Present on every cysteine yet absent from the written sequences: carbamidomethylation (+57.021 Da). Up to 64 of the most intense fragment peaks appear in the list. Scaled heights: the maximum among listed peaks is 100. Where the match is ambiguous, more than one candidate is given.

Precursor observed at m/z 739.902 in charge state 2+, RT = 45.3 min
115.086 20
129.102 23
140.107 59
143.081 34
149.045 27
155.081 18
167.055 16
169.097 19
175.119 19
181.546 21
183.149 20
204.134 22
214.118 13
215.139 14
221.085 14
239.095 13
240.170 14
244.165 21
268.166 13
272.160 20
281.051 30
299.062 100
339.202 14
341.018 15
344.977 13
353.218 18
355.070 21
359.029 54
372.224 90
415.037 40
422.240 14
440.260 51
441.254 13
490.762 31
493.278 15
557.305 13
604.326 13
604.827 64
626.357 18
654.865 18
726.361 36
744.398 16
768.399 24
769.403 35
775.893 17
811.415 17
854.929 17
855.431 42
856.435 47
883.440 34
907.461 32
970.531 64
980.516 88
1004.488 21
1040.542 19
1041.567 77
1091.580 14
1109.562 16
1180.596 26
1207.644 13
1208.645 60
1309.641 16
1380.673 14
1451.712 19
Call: K(+56.03)SPAK(+56.03)SPNPSTPR [0.40]
Neutral mass: 1477.789 Da
Annotation: y8 855.431; y7 768.399; a2 244.165; b2 272.160; y1 175.119; b4-H2O 422.240; y5 557.305

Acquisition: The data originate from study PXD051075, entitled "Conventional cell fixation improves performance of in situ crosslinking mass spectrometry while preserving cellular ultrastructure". The study covers Escherichia coli and Homo sapiens. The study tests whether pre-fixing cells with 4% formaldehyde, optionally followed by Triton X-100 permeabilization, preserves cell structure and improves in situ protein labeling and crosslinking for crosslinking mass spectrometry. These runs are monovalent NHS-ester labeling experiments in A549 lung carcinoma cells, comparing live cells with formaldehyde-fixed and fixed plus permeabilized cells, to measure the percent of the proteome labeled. Sample details: strain: A549; material: cells; treatment: 4% formaldehyde fixation; dose: 1 mM labeling reagent; time: 30 min labeling; medium: Ham's F-12K with 10% FBS. Proteolysis: trypsin. Run on Orbitrap Eclipse, fragmented with HCD.